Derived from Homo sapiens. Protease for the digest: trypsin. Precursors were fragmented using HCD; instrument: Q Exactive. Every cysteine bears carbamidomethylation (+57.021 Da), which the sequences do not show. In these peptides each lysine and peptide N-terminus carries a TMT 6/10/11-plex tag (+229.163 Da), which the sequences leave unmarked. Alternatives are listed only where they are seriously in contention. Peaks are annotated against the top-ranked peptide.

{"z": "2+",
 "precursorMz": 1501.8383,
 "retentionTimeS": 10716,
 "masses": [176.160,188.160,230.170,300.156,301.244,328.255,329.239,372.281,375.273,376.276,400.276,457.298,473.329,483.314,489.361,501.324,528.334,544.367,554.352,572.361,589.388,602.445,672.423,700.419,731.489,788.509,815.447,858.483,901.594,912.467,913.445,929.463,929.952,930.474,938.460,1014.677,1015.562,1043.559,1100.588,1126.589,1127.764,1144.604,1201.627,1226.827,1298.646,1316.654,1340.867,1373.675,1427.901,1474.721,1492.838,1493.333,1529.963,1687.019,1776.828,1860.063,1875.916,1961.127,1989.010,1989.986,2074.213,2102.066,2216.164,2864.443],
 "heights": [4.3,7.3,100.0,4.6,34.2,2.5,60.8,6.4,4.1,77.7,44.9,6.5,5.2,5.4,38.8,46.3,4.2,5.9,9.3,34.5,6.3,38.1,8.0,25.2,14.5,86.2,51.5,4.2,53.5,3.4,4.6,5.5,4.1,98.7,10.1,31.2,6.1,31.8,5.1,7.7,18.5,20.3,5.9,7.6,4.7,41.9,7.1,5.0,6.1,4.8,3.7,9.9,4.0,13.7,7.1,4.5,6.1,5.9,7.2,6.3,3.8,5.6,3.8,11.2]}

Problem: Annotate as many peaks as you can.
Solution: 376.276 -> y1+; 489.361 -> y2+; 602.445 -> y3+; 731.489 -> y4+; 788.509 -> y5+; 901.594 -> y6+; 1014.677 -> y7+; 1127.764 -> y8+; 1226.827 -> y9+; 1340.867 -> y10+; 1427.901 -> y11+; 1687.019 -> y14+; 329.239 -> b1+; 400.276 -> b2+; 501.324 -> b3+; 572.361 -> b4+; 700.419 -> b5+; 815.447 -> b6+; 930.474 -> b7+; 1043.559 -> b8+; 1144.604 -> b9+; 1201.627 -> b10+; 1316.654 -> b11+; 1373.675 -> b12+; 1474.721 -> b13+; 1875.916 -> b17+; 1989.010 -> b18+; 2102.066 -> b19+; 483.314 -> b3-H2O+; 554.352 -> b4-H2O+; 912.467 -> b7-H2O+; 913.445 -> b7-NH3+; 1126.589 -> b9-H2O+; 1298.646 -> b11-H2O+; 301.244 -> a1+; 372.281 -> a2+; 473.329 -> a3+; 544.367 -> a4+; 672.423 -> a5+; 1015.562 -> a8+; 1492.838 -> p-H2O++; 1493.333 -> p-NH3++; 300.156 -> IGE internal; 230.170 -> tag ion

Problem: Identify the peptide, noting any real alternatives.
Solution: VATAQDDITGDGTTSNVLIIGELLK
Chance of being right: 0.99

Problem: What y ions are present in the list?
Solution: y1, y2, y3, y4, y5, y6, y7, y8, y9, y10, y11 and y14.

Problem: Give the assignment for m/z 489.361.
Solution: m/z 489.361 is y2+: the last 2 residues (LK), charge 1+.

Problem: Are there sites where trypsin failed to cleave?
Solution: No missed cleavages.

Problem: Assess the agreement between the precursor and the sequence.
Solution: The calculated m/z comes out at 1501.8367, for an error of +1.1 ppm.